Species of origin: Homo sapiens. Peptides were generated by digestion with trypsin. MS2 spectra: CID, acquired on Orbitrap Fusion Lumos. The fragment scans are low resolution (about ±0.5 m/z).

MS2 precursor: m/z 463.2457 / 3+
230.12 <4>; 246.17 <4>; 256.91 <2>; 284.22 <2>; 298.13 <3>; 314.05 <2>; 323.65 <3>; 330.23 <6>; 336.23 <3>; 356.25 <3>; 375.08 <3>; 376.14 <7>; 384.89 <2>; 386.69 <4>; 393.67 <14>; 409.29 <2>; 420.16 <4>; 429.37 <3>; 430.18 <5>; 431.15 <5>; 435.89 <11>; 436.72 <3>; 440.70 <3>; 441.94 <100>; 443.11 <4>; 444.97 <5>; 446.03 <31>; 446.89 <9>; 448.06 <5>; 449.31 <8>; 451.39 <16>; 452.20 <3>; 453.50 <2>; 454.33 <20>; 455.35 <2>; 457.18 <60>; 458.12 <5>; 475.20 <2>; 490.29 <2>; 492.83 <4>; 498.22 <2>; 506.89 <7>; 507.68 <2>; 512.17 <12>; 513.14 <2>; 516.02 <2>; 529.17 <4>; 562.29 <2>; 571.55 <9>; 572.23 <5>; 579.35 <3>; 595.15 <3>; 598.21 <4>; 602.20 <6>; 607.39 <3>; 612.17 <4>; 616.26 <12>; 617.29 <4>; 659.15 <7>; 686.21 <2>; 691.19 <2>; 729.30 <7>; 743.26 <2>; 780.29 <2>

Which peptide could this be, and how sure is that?
[TMT6plex]-EGLSIM[Oxidation]HEAR [high]

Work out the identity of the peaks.
y2 246.17 | y3 375.08 | parent-H2O+++ 457.18 | y4 512.17 | y4 13C 513.14 | b3 529.17 | b8++ 571.55 | b4 616.26 | b4 13C 617.29 | y5 659.15 | b5 729.30

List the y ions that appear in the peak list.
y2, y3, y4 and y5.